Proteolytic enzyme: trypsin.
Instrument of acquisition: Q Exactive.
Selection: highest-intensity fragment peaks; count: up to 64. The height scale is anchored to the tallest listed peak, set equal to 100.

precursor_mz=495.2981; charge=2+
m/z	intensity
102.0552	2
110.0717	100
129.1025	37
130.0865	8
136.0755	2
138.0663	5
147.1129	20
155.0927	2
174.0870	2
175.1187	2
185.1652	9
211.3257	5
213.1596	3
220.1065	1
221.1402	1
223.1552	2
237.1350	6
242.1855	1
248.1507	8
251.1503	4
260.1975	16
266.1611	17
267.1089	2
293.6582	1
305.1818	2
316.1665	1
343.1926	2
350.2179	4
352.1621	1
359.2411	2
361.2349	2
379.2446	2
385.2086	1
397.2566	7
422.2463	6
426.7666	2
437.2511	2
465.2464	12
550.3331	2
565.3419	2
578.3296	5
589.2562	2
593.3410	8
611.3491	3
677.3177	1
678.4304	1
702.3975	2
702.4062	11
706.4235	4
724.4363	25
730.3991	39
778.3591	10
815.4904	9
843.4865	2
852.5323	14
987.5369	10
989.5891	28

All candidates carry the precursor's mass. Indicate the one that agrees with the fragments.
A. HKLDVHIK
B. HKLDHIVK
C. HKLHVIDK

HKLDVHIK, candidate A. Count the b and y ions that match: 13 for A, 10 for B and 9 for C.

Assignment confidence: 99%
Identified fragments: y1 +K 147.11, y2 +I 260.20, y3 +H 397.26, y5 +DV 611.35, y6 +L 724.44, y7 +K 852.53, y7++ 426.77, b2 +HK 266.16, b3 +L 379.24, b5 +DV 593.34, b6 +H 730.40, b7 +I 843.49, b7++ 422.25, y1-H2O 129.10, y1-NH3 130.09, y2-H2O 242.19, y6-H2O 706.42, b2-H2O 248.15, b3-H2O 361.23, a5 565.34, a6 702.41, a7 815.49, precursor 989.59, internal HI-CO 223.16, internal VH 237.14, internal HI 251.15, internal VHI 350.22, internal DVH 352.16, internal LDVH 465.25, imm(H) 110.07